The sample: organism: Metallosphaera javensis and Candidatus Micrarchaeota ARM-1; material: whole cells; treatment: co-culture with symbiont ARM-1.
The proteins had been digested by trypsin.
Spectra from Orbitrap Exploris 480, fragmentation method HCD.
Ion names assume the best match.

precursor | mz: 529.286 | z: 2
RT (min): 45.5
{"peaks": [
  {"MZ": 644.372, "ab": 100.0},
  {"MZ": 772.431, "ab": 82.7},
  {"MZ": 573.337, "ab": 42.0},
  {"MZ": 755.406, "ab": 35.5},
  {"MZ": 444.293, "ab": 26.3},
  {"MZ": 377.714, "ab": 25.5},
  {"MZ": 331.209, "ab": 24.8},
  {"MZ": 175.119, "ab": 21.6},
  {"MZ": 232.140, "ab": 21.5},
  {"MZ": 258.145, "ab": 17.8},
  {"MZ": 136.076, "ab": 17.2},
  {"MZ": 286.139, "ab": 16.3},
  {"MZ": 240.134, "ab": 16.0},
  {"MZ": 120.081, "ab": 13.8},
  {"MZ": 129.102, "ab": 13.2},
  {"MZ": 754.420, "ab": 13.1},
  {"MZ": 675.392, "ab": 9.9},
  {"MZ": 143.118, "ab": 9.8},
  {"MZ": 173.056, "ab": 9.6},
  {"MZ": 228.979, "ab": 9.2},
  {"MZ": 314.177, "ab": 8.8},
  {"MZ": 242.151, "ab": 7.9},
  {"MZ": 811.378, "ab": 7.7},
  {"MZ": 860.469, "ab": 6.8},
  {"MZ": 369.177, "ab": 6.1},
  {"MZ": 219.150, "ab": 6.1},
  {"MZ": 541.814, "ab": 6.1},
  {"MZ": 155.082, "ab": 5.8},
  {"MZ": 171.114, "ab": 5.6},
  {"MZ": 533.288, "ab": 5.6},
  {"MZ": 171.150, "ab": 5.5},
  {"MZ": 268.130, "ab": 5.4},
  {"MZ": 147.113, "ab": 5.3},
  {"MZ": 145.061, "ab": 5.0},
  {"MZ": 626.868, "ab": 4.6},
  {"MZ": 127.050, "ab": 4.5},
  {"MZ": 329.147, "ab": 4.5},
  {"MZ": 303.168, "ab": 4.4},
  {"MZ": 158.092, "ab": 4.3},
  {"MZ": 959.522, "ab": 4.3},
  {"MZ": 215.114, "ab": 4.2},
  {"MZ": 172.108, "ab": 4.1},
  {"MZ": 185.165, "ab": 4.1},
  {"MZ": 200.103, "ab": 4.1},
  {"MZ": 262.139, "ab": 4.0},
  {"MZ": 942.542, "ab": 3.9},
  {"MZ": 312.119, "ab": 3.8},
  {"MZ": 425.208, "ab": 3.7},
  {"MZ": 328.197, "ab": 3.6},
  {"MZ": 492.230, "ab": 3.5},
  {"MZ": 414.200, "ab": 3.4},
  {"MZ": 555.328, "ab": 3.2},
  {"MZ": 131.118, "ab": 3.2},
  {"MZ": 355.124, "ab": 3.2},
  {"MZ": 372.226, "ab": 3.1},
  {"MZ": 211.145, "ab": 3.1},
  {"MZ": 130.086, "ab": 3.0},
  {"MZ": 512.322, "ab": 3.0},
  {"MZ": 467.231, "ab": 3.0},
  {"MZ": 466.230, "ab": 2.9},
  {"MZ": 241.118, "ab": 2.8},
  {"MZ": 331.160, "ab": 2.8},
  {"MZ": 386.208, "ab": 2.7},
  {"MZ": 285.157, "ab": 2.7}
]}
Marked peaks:
175.119	y1 +R
232.140	y2 +G
331.209	y3 +V
444.293	y4 +I
573.337	y5 +E
644.372	y6 +A
285.157	b3 +NGI
414.200	b4 +E
158.092	y1-17
215.114	y2-17
555.328	y5-18
755.406	y7-18
268.130	b3-17
143.118	int(GI-28)
171.114	int(GI)
Peptide: NGIEAEIVGR
Confidence: secure, 99%
Mods: none; Molecular formula: C44H76N14O16; Calculated mass: 1056.5564 Da; Bonds covered: 7 of 9; Observed mass: 1056.557 Da